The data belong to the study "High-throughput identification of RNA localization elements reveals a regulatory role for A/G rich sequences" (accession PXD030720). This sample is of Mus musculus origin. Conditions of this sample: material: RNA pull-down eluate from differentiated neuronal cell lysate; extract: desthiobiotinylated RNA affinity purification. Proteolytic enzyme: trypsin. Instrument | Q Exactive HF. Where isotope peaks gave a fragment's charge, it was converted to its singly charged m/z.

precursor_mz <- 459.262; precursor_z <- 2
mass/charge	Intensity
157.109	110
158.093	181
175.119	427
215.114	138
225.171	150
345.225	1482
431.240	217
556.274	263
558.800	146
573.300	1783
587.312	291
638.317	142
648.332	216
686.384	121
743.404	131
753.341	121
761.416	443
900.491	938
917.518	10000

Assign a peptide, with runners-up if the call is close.
RLTSDLGR
Assignment confidence: 99%

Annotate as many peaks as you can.
y1 = 175.119, y3 = 345.225, y6 = 648.332, y7 = 761.416, b5 = 573.300, b6 = 686.384, b7 = 743.404, y1-H2O = 157.109, y1-NH3 = 158.093, y2-NH3 = 215.114, b5-NH3 = 556.274, parent = 917.518

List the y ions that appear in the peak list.
y1, y3, y6 and y7.